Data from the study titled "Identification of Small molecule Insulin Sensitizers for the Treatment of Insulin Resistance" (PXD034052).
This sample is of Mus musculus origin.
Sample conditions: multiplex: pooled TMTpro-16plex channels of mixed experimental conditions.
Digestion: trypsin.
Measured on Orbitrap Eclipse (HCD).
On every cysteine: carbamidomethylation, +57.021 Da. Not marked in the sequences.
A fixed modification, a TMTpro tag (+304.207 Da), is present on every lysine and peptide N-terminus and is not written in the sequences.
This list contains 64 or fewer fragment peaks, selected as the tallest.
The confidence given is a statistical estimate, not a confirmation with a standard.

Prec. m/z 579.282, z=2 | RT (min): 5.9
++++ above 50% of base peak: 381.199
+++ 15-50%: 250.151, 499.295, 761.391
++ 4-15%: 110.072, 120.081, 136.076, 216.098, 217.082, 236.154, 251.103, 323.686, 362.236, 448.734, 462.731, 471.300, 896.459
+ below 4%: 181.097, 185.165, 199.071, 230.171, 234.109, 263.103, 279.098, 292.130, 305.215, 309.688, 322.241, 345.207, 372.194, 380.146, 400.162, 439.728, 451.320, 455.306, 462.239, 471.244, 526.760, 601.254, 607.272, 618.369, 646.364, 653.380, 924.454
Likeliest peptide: GHFDYQS
Estimated confidence: almost certain
Runners-up: nothing close
Cleavages seen: 6 of 6 | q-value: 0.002 | Observed mass: 1156.549 Da
Explained peaks:
110.072 → immonium H
120.081 → immonium F
136.076 → immonium Y
216.098 → y2-H2O
217.082 → y2-NH3
234.109 → y2
251.103 → internal-DY-CO
263.103 → internal-FD
279.098 → internal-DY
292.130 → internal-YQ
305.215 → whole tag
362.236 → b1
372.194 → b4-H2O²⁺
380.146 → y3-NH3
381.199 → b4²⁺
400.162 → internal-HFD
462.731 → b5²⁺
471.300 → a2
499.295 → b2
526.760 → b6²⁺
618.369 → a3
646.364 → b3
761.391 → b4
896.459 → a5
924.454 → b5